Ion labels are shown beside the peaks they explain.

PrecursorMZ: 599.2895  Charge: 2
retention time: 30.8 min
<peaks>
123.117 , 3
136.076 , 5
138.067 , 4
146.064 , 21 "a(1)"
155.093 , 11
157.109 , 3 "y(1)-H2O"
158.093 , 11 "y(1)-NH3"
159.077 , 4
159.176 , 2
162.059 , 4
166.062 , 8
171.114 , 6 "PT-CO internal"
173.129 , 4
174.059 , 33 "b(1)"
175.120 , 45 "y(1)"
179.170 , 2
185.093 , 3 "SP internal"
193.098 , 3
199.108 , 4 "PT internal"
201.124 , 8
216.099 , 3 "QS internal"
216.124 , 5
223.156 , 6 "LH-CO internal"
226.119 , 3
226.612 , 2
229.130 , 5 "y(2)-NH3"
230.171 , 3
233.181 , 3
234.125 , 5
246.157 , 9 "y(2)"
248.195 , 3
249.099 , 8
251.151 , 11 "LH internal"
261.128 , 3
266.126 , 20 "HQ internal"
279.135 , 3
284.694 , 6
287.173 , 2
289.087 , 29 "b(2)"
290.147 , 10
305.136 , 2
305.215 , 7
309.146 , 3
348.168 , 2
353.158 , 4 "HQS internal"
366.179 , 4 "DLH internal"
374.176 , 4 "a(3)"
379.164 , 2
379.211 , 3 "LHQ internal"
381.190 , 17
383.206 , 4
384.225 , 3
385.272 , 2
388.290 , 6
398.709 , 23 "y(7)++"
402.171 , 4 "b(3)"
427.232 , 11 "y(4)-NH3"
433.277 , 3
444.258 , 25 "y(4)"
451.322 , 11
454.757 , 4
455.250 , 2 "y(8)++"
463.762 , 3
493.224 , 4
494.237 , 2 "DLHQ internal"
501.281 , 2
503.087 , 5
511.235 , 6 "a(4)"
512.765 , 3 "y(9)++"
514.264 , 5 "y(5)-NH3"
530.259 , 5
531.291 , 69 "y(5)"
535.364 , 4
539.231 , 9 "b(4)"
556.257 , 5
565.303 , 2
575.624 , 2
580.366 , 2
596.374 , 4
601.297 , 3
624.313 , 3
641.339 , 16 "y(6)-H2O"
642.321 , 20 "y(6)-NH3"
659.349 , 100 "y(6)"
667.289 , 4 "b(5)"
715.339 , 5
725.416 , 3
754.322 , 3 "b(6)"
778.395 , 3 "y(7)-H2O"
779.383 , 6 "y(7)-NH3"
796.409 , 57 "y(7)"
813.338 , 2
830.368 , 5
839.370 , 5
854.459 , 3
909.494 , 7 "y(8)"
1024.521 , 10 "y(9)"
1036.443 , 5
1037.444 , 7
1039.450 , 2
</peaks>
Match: [Acetyl]-MDLHQSPTAR
Confidence in the match: 99%
Alternatives: none in contention
Modifications: acetylation on the N-terminus | Chemical formula: C49H80N16O17S | Bond coverage: 8 of 9 | Protein match: Sodium/potassium/calcium exchanger 2 (Slc24a2, Q8BUN9) | Location: 1-10 | Species: Mus musculus | Neutral mass: 1196.564 Da | Stretches of unproven order: P7-T8

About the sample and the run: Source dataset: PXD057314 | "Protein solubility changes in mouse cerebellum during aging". Origin (species): Mus musculus. Sample conditions: run type: fraction series; material: cerebellum; fraction: 20. The protease here was trypsin. The instrument was Orbitrap Exploris 480, and the fragmentation method was HCD.